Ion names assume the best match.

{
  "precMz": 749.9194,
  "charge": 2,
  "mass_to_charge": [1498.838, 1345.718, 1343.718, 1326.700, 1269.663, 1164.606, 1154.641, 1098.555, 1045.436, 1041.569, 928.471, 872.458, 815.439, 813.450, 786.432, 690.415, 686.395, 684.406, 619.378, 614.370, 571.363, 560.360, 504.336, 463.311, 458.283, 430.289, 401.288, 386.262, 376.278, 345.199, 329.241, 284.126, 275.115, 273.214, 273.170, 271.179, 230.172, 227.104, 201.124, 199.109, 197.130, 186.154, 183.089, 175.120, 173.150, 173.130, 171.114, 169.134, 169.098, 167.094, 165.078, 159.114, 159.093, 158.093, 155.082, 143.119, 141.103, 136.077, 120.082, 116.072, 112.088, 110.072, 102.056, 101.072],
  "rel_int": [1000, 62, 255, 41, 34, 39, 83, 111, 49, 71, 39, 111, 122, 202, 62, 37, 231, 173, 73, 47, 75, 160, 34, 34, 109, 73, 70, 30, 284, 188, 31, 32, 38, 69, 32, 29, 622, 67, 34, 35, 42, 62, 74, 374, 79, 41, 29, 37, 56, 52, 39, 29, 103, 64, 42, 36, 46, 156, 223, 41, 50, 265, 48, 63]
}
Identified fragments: precursor = 1498.84, tag ion = 230.17, y1 = 175.12, b4 = 686.40, y7 = 813.45, b1 = 345.20, y6 = 684.41, b5 = 815.44, b6 = 872.46, b8 = 1098.56, b2 = 458.28, y10 = 1154.64, b3 = 571.36, a2 = 430.29, y9 = 1041.57, y3 = 401.29, y1-NH3 = 158.09, immonium R-NH3 = 112.09, immonium E = 102.06, y8 = 928.47, int EGP = 284.13, y2-NH3 = 271.18
Putative IDs:
  (tmt)-DILN(deam)EGPEILR | 0.99
Formula: C63[13C]4H112N15[15N]O22
Intensity explained: 56%
Bond coverage: 8 of 10

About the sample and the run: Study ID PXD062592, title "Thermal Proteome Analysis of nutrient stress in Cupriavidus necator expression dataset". In terms of species, the sample is from Cupriavidus necator H16. Experimental condition: strain: H16; material: cells. Proteolysis: trypsin. Data were collected on Q Exactive. The software merged each recognised isotope cluster into one peak at charge 1.